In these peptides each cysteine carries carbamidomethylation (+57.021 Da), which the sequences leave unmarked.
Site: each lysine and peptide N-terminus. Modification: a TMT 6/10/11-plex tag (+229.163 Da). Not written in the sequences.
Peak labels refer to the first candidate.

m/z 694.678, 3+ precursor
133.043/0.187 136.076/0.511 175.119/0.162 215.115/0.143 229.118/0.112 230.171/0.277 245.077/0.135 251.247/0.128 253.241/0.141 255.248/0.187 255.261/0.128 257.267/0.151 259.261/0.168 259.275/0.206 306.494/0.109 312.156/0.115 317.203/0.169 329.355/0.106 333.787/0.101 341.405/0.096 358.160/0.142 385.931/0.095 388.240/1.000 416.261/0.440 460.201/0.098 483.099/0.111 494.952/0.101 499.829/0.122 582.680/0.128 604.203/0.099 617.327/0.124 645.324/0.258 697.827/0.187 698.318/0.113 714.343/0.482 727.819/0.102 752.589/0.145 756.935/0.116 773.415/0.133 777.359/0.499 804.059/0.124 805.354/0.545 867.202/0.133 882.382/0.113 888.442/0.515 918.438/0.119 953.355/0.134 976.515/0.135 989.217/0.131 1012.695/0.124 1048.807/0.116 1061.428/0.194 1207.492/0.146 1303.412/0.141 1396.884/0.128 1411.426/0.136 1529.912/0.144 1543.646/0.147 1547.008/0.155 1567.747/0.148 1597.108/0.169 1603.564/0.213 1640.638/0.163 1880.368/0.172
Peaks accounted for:
* 133.043 = immonium C(cam)
* 136.076 = immonium Y
* 175.119 = y1+
* 215.115 = y2-NH3+
* 230.171 = tag ion
* 317.203 = b1+
* 358.160 = internal IDE
* 388.240 = b2+
* 416.261 = y4+
* 617.327 = a4+
* 645.324 = b4+
* 773.415 = y7+
* 777.359 = a5+
* 805.354 = b5+
* 888.442 = y8+
* 918.438 = b6+
Likeliest peptide: SAPCCIYIDEIDAIGR
Confidence: 0.99
Formula: C86[13C]4H145N22[15N]O29S2
Intensity explained: 43%
Bond coverage: 9 of 15
From protein: Spastic paraplegia 7 (MGAL_10B017210, A0A8B6HIH4)
Protein positions: 418-433
Measured neutral mass: 2081.012 Da

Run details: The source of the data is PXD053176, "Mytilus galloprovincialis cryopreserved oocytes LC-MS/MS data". The sample comes from Mytilus galloprovincialis. The sample: material: oocytes; multiplexed conditions: seawater control, DMSO 1.5 M, ethylene glycol 1.5 M, each cryoprotectant with flash freezing or monitored slow freezing; fraction: 3. The digest was prepared with trypsin. MS used: LTQ Orbitrap Elite.